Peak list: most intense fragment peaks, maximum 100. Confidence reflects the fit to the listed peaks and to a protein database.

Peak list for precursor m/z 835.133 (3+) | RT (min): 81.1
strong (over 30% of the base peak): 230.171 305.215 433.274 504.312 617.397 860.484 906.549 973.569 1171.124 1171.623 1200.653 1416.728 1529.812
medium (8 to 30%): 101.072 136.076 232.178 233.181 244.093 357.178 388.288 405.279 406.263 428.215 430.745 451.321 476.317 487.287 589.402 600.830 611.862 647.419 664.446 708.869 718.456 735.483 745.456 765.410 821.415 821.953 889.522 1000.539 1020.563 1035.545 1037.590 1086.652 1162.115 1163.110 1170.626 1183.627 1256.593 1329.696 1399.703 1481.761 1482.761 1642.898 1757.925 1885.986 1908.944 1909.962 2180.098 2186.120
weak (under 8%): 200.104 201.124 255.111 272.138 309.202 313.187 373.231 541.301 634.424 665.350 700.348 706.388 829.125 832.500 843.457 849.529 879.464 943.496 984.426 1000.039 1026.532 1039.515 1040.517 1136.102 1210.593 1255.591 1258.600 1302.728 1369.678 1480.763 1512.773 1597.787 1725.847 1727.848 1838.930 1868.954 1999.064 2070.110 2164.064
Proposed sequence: no confident match

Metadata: The sample analysed here came from Mus musculus. Protease for the digest: trypsin. These are HCD spectra acquired on Orbitrap Exploris 480.